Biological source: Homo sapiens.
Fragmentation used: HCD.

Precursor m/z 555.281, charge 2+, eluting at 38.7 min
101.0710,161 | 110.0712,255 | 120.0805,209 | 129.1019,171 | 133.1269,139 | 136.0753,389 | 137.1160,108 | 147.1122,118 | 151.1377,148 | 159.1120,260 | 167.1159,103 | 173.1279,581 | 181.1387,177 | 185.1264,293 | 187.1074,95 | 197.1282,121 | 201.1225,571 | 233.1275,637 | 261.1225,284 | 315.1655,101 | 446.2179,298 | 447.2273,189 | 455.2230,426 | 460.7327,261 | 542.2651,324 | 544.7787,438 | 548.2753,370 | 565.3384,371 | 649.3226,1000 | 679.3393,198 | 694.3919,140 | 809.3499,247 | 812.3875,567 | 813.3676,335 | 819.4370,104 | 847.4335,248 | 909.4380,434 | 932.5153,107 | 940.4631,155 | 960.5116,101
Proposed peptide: LSPYTTSANR - almost certain
Modifications: none
Chemical formula: C47H76N14O17
Matched intensity: 51%
Backbone bonds with an ion: 5 of 9
Protein match: Metastasis-associated protein MTA2 (MTA2, O94776)
Location: 434-443
Species: Homo sapiens
Stretches of unproven order: L1-S2, S7-R10
Identified fragments: 136.08 immonium Y, 173.13 a2, 201.12 b2, 233.13 internal PY-CO, 261.12 internal PY, 446.22 y8-H2O²⁺, 447.23 y4, 455.22 y8²⁺, 548.28 y5, 649.32 y6, 812.39 y7, 909.44 y8